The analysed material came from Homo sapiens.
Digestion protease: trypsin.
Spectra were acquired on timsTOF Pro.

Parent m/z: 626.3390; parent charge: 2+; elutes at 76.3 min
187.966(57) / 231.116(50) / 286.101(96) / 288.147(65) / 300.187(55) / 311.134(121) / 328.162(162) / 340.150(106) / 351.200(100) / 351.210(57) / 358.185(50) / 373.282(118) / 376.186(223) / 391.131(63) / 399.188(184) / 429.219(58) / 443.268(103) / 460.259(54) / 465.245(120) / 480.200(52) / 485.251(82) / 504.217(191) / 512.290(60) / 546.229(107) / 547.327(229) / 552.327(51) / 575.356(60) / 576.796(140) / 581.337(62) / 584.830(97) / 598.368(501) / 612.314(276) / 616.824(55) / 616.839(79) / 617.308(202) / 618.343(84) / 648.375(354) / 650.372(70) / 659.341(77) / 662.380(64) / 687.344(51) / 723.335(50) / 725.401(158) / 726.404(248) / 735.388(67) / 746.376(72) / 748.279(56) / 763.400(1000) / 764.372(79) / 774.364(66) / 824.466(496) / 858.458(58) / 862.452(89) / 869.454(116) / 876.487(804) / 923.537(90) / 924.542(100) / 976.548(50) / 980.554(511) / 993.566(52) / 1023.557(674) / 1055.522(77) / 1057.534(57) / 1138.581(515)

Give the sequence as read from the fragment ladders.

The precursor ion (m/z 626.3390, charge 2+) has a neutral mass of 1250.663 Da.

The y series goes from the C-terminus, and its starting value is water plus a proton (19.018):
y ion 373.282: +354.264 = an unassigned stretch
y ion 547.327: +174.045 = C(+71.04)
y ion 648.375: +101.048 = T
y ion 763.400: +115.025 = D
y ion 876.487: +113.087 = L/I
y ion 1023.557: +147.070 = F
y ion 1138.581: +115.024 = D
Delta mass, final y ion to intact peptide (MH+): 113.09 = L/I

Putting the steps together: LDFLDTC[+71.0371][354.264]. This is not a full sequence. Any L could be I.

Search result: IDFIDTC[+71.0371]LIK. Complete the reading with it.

- LIK: calculated 354.263, observed 354.264
The peptide's calculated mass is 1250.658 Da.

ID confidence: confident
Assigned peaks: 373.282 (y3) | 547.327 (y4) | 648.375 (y5) | 763.400 (y6) | 876.487 (y7) | 1023.557 (y8) | 1138.581 (y9) | 376.186 (b3) | 746.376 (y6-NH3) | 687.344 (b6-H2O) | 391.131 (internal DTC[+71.0371])